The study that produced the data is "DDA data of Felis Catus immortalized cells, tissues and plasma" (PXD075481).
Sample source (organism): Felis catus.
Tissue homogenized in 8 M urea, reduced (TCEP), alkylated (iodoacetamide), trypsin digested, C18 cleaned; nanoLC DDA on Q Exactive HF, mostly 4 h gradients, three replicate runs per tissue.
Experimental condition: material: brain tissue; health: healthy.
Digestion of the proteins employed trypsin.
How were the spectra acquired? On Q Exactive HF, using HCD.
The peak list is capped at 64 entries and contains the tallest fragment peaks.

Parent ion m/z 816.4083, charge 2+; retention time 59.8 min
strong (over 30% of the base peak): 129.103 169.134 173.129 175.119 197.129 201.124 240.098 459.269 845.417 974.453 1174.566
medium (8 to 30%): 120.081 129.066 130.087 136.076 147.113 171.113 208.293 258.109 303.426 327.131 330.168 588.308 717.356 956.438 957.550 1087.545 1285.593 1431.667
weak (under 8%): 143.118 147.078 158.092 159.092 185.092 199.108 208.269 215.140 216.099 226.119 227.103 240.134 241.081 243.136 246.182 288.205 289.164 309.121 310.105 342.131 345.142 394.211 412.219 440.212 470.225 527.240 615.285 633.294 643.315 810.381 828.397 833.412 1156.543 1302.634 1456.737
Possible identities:
1. SIEQSIEQEEGLNR (confidence 99%)
Modified residues: none; Precursor error: +13.6 ppm; Explained intensity: 65%; Bond coverage: 11 of 13; Order not shown by the fragments: S1-I2, G11-L12
Labelled peaks: 175.119 -> y1, 289.164 -> y2, 459.269 -> y4, 588.308 -> y5, 717.356 -> y6, 845.417 -> y7, 974.453 -> y8, 1087.545 -> y9, 1174.566 -> y10, 1302.634 -> y11, 1431.667 -> y12, 201.124 -> b2, 330.168 -> b3, 158.092 -> y1-NH3, 828.397 -> y7-NH3, 956.438 -> y8-H2O, 1285.593 -> y11-NH3, 643.315 -> y11-NH3++, 440.212 -> b4-H2O, 527.240 -> b5-H2O, 173.129 -> a2, 143.118 -> GL-CO internal, 171.113 -> GL internal, 215.140 -> IE-CO internal, 216.099 -> QS internal, 240.098 -> EQ-H2O internal, 243.136 -> IE internal, 258.109 -> EQ internal, 327.131 -> EQS-H2O internal, 345.142 -> EQS internal